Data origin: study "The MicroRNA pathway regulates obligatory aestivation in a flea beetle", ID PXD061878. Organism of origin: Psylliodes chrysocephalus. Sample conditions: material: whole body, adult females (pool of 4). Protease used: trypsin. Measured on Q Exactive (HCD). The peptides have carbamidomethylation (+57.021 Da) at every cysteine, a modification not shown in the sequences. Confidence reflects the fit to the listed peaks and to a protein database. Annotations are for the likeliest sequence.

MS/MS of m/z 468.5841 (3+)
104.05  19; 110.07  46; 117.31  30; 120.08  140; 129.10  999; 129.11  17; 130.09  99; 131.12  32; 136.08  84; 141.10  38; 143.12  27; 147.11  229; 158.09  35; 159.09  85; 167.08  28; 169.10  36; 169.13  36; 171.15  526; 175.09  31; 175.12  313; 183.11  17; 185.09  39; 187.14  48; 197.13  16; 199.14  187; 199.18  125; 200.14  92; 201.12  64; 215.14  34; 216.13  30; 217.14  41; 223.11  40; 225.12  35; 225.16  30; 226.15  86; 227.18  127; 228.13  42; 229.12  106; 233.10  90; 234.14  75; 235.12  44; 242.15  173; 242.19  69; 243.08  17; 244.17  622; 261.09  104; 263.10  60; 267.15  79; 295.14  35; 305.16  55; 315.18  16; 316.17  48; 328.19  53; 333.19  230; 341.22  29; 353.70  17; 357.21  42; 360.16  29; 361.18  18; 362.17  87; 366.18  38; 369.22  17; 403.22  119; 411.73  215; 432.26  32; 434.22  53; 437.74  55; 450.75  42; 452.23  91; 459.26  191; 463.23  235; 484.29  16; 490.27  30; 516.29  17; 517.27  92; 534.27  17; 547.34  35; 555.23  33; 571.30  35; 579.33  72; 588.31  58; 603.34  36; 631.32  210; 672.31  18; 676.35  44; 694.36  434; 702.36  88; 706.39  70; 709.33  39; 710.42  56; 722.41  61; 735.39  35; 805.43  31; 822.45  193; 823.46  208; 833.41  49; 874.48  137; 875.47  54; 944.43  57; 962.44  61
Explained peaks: imm(M) 104.05, imm(H) 110.07, y1-H2O 129.10, y1-NH3 130.09, y1 147.11, a2 171.15, b2 199.14, y2-H2O 226.15, y2 244.17, b3 328.19, y6++ 353.70, int. VEM 360.16, int. HLD 366.18, y8++ 437.74, int. PHLD 463.23, int. PAPHL 516.29, int. PAPHLD 631.32, y6 706.39, y8 874.48
First choice: VVEMAPAPHLDPK
ID confidence: 98%
Other possibilities: none
Mods: none
Theoretical neutral mass: 1402.7279 Da
Mass error: +1.8 ppm
Matched intensity: 39%
Bonds covered: 6 of 12
Taxon: Psylliodes chrysocephalus
Observed mass: 1402.730 Da